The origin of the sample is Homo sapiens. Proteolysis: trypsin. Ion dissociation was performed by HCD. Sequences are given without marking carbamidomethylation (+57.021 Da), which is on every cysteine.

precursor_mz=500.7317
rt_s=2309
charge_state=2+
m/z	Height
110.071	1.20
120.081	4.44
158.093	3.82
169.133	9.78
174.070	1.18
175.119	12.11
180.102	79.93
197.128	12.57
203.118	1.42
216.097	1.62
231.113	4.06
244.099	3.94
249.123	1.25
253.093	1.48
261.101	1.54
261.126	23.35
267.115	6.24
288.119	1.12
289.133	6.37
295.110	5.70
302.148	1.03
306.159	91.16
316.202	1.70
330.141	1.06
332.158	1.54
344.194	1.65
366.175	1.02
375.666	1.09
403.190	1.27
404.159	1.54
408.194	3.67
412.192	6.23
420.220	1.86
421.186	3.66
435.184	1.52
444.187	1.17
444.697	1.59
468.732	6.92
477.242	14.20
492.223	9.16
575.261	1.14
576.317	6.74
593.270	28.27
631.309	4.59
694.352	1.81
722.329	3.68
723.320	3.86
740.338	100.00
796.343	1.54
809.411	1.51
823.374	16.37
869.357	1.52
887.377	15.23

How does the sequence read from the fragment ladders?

In neutral form, the 2+ precursor at m/z 500.7317 has a mass of 999.449 Da.

From the C-terminus, the y series, with water plus one proton (19.018) as its origin:
y1 175.119: +156.101 = R
y2 306.159: +131.040 = M
y3 421.186: +115.027 = D
y4 492.223: +71.037 = A
y5 593.270: +101.047 = T
y6 740.338: +147.068 = F
y7 887.377: +147.039 = M(+15.99)
Remainder from the last y ion to MH+: 113.08 = L/I

b series from the N-terminal end, starting value H+ (1.007):
b2 261.126: +260.119 = possibly L/I + M(+15.99), or P + Y (order not shown)
b3 408.194: +147.068 = F

The matched sequence, IM[Oxidation]FTADMR, has a theoretical mass of 999.452 Da. Caveat: nothing in these steps tells L from I.

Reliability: secure
Assignments:
| m/z | ion |
|---|---|
| 175.119 | y1 |
| 306.159 | y2 |
| 421.186 | y3 |
| 492.223 | y4 |
| 593.270 | y5 |
| 740.338 | y6 |
| 887.377 | y7 |
| 444.187 | y7(2+) |
| 261.126 | b2 |
| 408.194 | b3 |
| 158.093 | y1-17 |
| 289.133 | y2-17 |
| 404.159 | y3-17 |
| 575.261 | y5-18 |
| 722.329 | y6-18 |
| 823.374 | y7-64 |
| 869.357 | y7-18 |
| 412.192 | y7-64(2+) |
| 435.184 | y7-18(2+) |
| 197.128 | b2-64 |
| 344.194 | b3-64 |
| 631.309 | b6-64 |
| 468.732 | p-64(2+) |
| 231.113 | internal FT-18 |
| 249.123 | internal FT |
| 267.115 | internal M[Oxidation]F-28 |
| 288.119 | internal TAD |
| 295.110 | internal M[Oxidation]F |
| 120.081 | imm. F |